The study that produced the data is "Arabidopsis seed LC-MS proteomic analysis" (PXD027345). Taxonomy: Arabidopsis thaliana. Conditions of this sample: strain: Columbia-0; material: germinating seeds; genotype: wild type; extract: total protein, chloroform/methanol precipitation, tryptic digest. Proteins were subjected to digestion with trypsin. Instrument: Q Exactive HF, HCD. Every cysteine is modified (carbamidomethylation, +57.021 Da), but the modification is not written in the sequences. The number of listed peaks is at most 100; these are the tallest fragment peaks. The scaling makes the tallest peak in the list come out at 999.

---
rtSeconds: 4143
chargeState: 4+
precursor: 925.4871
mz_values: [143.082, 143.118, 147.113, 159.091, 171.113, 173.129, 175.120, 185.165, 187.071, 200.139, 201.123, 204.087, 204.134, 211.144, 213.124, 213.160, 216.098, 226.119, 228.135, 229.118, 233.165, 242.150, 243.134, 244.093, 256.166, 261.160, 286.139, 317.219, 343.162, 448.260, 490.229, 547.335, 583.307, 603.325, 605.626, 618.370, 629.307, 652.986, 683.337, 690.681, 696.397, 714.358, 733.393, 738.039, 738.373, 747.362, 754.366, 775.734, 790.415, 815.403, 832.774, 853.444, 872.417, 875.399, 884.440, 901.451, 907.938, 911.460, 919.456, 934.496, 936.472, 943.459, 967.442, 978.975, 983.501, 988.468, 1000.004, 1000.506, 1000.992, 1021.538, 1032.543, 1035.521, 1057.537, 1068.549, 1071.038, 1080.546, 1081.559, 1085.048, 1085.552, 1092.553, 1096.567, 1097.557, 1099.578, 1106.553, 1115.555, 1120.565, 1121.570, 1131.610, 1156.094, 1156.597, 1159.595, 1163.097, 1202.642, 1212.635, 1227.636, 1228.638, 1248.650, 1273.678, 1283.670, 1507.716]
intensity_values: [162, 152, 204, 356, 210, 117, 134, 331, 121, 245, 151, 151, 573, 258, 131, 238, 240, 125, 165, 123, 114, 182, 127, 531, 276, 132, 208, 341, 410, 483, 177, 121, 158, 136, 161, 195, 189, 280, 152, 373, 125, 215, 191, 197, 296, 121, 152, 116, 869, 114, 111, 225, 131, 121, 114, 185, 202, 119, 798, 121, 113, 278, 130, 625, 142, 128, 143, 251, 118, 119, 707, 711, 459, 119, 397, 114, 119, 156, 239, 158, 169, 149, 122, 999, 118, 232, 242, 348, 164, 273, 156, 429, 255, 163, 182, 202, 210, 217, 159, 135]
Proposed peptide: AALPTEIPMVHHVWN[Deamidated]SSQAAALVAAVLEGDAVMLGK as its M+1 isotope (0.80); or AALPTEIPMVHHVWNSSQ[Deamidated]AAALVAAVLEGDAVMLGK as its M+1 isotope (0.05)
Measured neutral mass: 3697.919 Da (M+1 peak)
What each peak is, taking the likeliest candidate:
ion	m/z
y1	147.113
y2	204.134
y3	317.219
y4	448.260
y5	547.335
y6	618.370
y7	733.393
y8	790.415
y9	919.456
y10	1032.543
y11	1131.610
y12	1202.642
y13	1273.678
b2	143.082
b3	256.166
b6	583.307
b7	696.397
b17++	936.472
b18++	1000.506
b21+++	738.373
b24++	1248.650
b24+++	832.774
y9-H2O	901.451
b16-NH3++	884.440
int(VAA)	242.150
int(GDA)	244.093
int(DAV)	286.139
int(GDAV)	343.162
imm. W	159.091